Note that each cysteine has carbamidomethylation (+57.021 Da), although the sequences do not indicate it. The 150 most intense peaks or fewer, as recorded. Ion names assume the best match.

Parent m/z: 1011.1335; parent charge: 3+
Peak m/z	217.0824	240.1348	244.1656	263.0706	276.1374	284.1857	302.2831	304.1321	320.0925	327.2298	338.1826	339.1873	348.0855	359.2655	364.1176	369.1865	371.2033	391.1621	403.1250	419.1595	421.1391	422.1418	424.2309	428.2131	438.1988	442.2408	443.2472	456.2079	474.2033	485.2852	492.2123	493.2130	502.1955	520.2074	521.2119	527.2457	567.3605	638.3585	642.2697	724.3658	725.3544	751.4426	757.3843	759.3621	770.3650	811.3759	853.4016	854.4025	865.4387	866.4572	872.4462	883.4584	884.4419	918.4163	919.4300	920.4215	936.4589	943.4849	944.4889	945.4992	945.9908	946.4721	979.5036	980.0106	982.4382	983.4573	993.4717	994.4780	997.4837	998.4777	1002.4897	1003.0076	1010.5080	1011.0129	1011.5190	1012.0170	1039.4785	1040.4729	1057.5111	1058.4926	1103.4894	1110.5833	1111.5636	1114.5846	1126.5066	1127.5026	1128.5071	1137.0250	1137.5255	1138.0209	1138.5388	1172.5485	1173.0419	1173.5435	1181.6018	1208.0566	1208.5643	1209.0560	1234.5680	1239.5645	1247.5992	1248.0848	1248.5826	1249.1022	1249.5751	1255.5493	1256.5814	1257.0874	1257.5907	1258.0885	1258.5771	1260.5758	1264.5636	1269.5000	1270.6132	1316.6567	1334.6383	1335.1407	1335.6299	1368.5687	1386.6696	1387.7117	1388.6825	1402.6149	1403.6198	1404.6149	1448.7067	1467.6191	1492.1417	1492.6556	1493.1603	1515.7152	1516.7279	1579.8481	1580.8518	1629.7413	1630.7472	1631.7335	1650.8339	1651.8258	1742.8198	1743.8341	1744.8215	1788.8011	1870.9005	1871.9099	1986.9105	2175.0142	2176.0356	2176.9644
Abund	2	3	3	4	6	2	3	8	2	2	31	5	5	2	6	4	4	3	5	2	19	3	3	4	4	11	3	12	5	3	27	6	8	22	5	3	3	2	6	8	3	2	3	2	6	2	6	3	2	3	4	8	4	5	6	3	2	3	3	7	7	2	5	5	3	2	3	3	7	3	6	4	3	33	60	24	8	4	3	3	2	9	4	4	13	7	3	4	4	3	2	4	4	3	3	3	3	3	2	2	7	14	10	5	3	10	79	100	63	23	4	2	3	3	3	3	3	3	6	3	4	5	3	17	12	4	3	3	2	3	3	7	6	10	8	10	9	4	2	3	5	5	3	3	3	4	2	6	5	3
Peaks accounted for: 338.1826 y(2) +YR, 724.3658 y(6), 853.4016 y(7) +E, 982.4382 y(8) +E, 1039.4785 y(9) +G, 1126.5066 y(10) +S, 1255.5493 y(11) +E, 1402.6149 y(12) +F, 1515.7152 y(13) +I, 1629.7413 y(14) +N, 1742.8198 y(15) +L, 1870.9005 y(16) +K, 993.4717 y(17)²⁺ +D, 1137.0250 y(20)²⁺ +SAE, 1172.5485 y(21)²⁺ +A, 1208.0566 y(22)²⁺ +A, 1256.5814 y(23)²⁺ +P, 1334.6383 y(25)²⁺ +GV, 217.0824 b(2) +TD, 364.1176 b(3) +M(+15.99), 421.1391 b(4) +G, 520.2074 b(5) +V, 1247.5992 y(23)-H2O²⁺, 1248.0848 y(23)-NH3²⁺, 403.1250 b(4)-H2O, 456.2079 b(5)-CH4SO, 502.1955 b(5)-H2O, 492.2123 a(5), 240.1348 int PAA, 263.0706 int DM(+15.99), 304.1321 int M(+15.99)GV, 320.0925 int DM(+15.99)G, 419.1595 int DM(+15.99)GV, 527.2457 int PAASAE, 339.1873 y(2) M+1, 422.1418 b(4) M+1, 493.2130 a(5) M+1, 521.2119 b(5) M+1, 854.4025 y(7) M+1, 1040.4729 y(9) M+1, 1127.5026 y(10) M+1, 1128.5071 y(10) M+2, 1137.5255 y(20)²⁺ M+1, 1138.0209 y(20)²⁺ M+2, 1173.0419 y(21)²⁺ M+1, 1173.5435 y(21)²⁺ M+2, 1208.5643 y(22)²⁺ M+1, 1209.0560 y(22)²⁺ M+2, 1248.5826 y(23)-NH3²⁺ M+1, 1257.0874 y(23)²⁺ M+1, 1257.5907 y(23)²⁺ M+2, 1258.0885 y(23)²⁺ M+3, 1335.1407 y(25)²⁺ M+1, 1403.6198 y(12) M+1, 1404.6149 y(12) M+2, 1516.7279 y(13) M+1, 1630.7472 y(14) M+1, 1743.8341 y(15) M+1, 1871.9099 y(16) M+1
Top candidate: TDM(+15.99)GVPAASAEDKLNIFESGEEGTLDYR [99%]
Error: +0.7 ppm
Source protein: inorganic diphosphatase (Esi_0100_0072, D8LCB9)
Neutral mass: 3030.379 Da
Order taken from the database: T1-D2, S9-E11, G23-D26, Y27-R28

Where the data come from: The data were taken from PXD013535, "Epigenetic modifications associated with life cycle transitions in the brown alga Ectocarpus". The biological source of the sample is Ectocarpus siliculosus. Recorded for this sample: strain: Ec32; material: histones from isolated nuclei; extract: acid-extracted histones, SDS-PAGE gel band, protease digest. Digestion: trypsin. Acquired on Q Exactive HF-X with HCD.